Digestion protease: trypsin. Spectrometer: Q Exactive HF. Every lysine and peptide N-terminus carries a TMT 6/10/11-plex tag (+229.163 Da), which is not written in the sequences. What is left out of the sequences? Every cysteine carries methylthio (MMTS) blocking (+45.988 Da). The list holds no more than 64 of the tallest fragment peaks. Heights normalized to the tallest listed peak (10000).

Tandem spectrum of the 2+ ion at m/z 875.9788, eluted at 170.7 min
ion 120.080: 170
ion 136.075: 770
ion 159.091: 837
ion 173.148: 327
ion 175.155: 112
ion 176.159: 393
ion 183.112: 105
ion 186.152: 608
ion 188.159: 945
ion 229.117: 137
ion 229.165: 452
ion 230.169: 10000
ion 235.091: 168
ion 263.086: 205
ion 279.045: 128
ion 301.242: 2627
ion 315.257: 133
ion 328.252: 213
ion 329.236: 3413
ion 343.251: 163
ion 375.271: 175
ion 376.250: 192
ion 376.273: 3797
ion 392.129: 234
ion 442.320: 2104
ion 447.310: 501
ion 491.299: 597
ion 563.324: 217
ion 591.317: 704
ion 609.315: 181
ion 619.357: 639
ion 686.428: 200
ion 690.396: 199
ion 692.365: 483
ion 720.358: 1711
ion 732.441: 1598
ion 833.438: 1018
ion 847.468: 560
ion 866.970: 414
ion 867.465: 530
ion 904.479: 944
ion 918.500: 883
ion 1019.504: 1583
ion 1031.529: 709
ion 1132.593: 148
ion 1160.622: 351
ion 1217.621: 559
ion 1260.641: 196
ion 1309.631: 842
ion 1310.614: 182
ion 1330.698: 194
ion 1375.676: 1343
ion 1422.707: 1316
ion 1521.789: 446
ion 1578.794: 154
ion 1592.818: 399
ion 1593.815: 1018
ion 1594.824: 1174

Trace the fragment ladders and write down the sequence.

Given a precursor m/z of 875.9788 and a charge of 2+, the neutral mass equals 1749.943 Da.

In the y series, reading runs from the C-terminus and begins at water plus a proton (19.018):
y1 376.273: +357.255 = K(+229.16)
y2 491.299: +115.026 = D
y3 619.357: +128.058 = Q
y4 732.441: +113.084 = L/I
y5 847.468: +115.027 = D
y6 918.500: +71.032 = A
y8 1160.622: +242.122 = a mass that would fit E + L/I
y9 1309.631: +149.009 = C(+45.99)
y10 1422.707: +113.076 = L/I
Taking the last y ion from MH+ leaves 328.24 = V with the terminal +229.16

We read the b series from the N-terminus, starting from a proton (1.007):
b1 329.236: +328.229 = V with the terminal +229.16
b2 442.320: +113.084 = L/I
b3 591.317: +148.997 = C(+45.99)
b4 720.358: +129.041 = E
b5 833.438: +113.080 = L/I
b6 904.479: +71.041 = A
b7 1019.504: +115.025 = D
b8 1132.593: +113.089 = L/I
b9 1260.641: +128.048 = Q
b10 1375.676: +115.035 = D
MH+ - H2O - last b ion: 357.26 = K(+229.16)

VLCELADLQDK matches; calculated mass 1749.941 Da. The steps do not tell L from I, so the letters chosen there are not shown by the ladders.

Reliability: highly likely
Fragment ions: 229.117 [internal DL]; 230.169 [tag ion]; 235.091 [internal LC-28]; 263.086 [internal LC]; 279.045 [internal CE]; 301.242 [a1]; 329.236 [b1]; 376.273 [y1]; 392.129 [internal LCE]; 442.320 [b2]; 491.299 [y2]; 563.324 [a3]; 591.317 [b3]; 619.357 [y3]; 692.365 [a4]; 720.358 [b4]; 732.441 [y4]; 833.438 [b5]; 847.468 [y5]; 866.970 [precursor-18^2+]; 867.465 [precursor-17^2+]; 904.479 [b6]; 918.500 [y6]; 1019.504 [b7]; 1132.593 [b8]; 1160.622 [y8]; 1260.641 [b9]; 1309.631 [y9]; 1375.676 [b10]; 1422.707 [y10]
Another precursor seems to contribute: LLTETEDWLYEEGEDQAK/3 at m/z 876.44, with 447.310 [y2]; 686.428 [b4]; 690.396 [y4]; 1217.621 [b8]; 1330.698 [b9]